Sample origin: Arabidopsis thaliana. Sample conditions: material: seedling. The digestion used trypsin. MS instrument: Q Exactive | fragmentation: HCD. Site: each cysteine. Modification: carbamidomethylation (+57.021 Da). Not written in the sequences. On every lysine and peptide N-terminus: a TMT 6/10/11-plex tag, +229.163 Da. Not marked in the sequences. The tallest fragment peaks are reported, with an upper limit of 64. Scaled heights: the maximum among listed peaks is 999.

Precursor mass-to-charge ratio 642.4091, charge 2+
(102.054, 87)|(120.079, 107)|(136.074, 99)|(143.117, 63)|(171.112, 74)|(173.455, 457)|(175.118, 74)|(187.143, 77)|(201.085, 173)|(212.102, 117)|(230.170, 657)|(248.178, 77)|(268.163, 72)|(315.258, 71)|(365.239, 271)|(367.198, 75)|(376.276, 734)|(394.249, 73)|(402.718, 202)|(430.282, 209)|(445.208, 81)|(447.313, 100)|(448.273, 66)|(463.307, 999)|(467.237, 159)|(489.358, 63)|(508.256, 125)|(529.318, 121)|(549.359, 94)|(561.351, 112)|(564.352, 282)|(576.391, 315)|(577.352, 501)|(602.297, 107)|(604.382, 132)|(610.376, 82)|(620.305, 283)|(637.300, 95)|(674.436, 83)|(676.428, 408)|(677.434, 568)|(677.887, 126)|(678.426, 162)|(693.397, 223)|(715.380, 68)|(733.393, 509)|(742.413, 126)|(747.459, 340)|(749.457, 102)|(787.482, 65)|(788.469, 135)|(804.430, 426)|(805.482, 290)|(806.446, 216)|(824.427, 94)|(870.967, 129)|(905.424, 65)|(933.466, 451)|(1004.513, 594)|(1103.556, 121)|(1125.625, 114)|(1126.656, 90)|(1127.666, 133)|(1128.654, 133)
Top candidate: FALIYAK
P(correct): 0.90
Also possible: none in contention
PTMs: only the fixed ones; Formula: C58[13C]8H104N10[15N]2O13; Monoisotopic mass: 1282.8055 Da; Mass error: -1.4 ppm; Share of listed intensity explained: 17%; Cleavages seen: 5 of 6; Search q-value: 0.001; Precursor neutral mass: 1282.804 Da; Order taken from the database: F1-A2
Peak identities: 376.28 is y1 +K | 447.31 is y2 +A | 610.38 is y3 +Y | 448.27 is b2 +FA | 561.35 is b3 +L | 674.44 is b4 +I | 430.28 is y2-NH3 | 120.08 is F immonium | 136.07 is Y immonium | 230.17 is intact tag